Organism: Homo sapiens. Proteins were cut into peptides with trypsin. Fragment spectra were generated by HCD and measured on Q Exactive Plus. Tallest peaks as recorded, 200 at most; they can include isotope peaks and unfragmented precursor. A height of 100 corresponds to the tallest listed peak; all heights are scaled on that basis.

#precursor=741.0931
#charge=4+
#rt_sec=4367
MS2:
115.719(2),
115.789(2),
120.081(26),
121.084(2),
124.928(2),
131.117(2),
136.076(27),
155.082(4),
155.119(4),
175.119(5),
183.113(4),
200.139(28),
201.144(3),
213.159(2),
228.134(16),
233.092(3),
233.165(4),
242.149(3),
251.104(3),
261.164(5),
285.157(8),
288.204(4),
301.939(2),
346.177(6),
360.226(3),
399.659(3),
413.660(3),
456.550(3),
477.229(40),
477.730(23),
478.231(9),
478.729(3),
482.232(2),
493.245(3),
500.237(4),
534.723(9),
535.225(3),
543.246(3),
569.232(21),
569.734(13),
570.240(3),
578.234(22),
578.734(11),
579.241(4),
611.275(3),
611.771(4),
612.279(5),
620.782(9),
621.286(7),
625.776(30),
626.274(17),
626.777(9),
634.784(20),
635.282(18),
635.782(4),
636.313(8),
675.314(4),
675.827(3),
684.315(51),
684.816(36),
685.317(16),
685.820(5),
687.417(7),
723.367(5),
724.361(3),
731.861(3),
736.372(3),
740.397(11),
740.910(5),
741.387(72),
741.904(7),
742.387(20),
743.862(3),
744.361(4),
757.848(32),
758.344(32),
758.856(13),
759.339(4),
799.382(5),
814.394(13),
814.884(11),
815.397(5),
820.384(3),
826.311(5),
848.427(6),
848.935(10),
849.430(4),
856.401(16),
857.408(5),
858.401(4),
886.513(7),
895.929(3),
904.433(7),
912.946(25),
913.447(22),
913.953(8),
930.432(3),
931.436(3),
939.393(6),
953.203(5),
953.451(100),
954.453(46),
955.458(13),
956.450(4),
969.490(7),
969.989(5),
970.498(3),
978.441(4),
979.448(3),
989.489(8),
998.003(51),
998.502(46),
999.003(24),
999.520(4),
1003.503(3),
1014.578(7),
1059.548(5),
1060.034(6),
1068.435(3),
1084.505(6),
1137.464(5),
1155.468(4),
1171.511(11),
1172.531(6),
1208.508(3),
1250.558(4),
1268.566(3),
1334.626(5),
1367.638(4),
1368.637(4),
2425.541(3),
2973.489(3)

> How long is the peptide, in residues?
It has 25 residues.

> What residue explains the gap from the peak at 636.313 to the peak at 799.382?
The two peaks differ by 163.069; this matches tyrosine (Y), residue mass 163.063.

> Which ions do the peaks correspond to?
y1 +R (175.119); y2 +I (288.204); y5 +TC[Carbamidomethyl]S (636.313); y6 +Y (799.382); y7 +G (856.401); y8 +P (953.451); y8(2+) (477.229); y9 +M (1084.505); y10 +S (1171.511); b7 (826.311); b7(2+) (413.660); b8 +L (939.393); b9 +E (1068.435); b9(2+) (534.723); b10 +S (1155.468); b10(2+) (578.234); b11 +I (1268.566); b11(2+) (634.784); b12 +V (1367.638); b12(2+) (684.315); b12(3+) (456.550); b13(2+) +F (757.848); b14(2+) +I (814.394); b15(2+) +Y (895.929); y18-17(2+) (1060.034); b10-18 (1137.464); b10-18(2+) (569.232); b11-18 (1250.558); b11-18(2+) (625.776); b12-18(2+) (675.314); b16-18(2+) (930.432); int PG (155.082); int IV (213.159); int YS-18 (233.092); int YS (251.104); int IVF (360.226); imm. F (120.081); imm. Y (136.076); imm. F M+1 (121.084); y8(2+) M+1 (477.730); y8(2+) M+2 (478.231); y8(2+) M+3 (478.729); b9(2+) M+1 (535.225); b10-18(2+) M+1 (569.734); b10-18(2+) M+2 (570.240); b10(2+) M+1 (578.734); b10(2+) M+2 (579.241); b11-18(2+) M+1 (626.274); b11-18(2+) M+2 (626.777); b11(2+) M+1 (635.282); b11(2+) M+2 (635.782); b12(2+) M+1 (684.816); b12(2+) M+2 (685.317); b12(2+) M+3 (685.820); b13(2+) M+1 (758.344); y7 M+1 (857.408); y8 M+1 (954.453); y8 M+2 (955.458); b12 M+1 (1368.637)

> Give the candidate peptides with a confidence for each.
#1 HSHEGDYLESIVFIYSMPGYTC[Carbamidomethyl]SIR	secure, 99%

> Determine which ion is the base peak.
That's y8 at m/z 953.451, in other words the last 8 residues (PGYTCSIR), charge 1+.